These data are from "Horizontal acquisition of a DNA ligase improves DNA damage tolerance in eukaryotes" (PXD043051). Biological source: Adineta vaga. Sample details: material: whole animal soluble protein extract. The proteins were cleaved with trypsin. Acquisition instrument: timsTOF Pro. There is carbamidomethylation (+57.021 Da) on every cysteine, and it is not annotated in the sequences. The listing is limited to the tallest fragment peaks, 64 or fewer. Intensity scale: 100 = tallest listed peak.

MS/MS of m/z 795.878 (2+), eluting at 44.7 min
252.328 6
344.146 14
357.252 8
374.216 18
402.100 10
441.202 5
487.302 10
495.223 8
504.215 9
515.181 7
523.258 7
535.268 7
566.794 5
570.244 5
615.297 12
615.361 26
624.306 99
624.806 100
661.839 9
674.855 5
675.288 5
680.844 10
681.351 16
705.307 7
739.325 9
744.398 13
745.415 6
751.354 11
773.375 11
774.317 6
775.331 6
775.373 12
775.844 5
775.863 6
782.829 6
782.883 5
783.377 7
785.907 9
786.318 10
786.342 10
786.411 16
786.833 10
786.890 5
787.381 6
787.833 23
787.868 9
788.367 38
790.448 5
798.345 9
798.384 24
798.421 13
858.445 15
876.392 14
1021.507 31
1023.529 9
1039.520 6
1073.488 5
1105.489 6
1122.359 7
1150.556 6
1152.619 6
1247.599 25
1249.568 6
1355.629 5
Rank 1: DDLPEYNEQLAQR (secure)
Modified residues: none | Chemical formula: C67H103N19O26 | Bond coverage: 9 of 12 | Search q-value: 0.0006 | Stretches of unproven order: A11-R13
Peak assignments:
624.806	y10^2+ 13C
624.306	y10^2+
1021.507	y8
615.361	y5
1247.599	y10
374.216	y3
681.351	y11^2+ 13C
858.445	y7
344.146	b3
744.398	y6
615.297	y10-H2O^2+
487.302	y4
680.844	y11^2+
1150.556	y9
441.202	b4
570.244	b5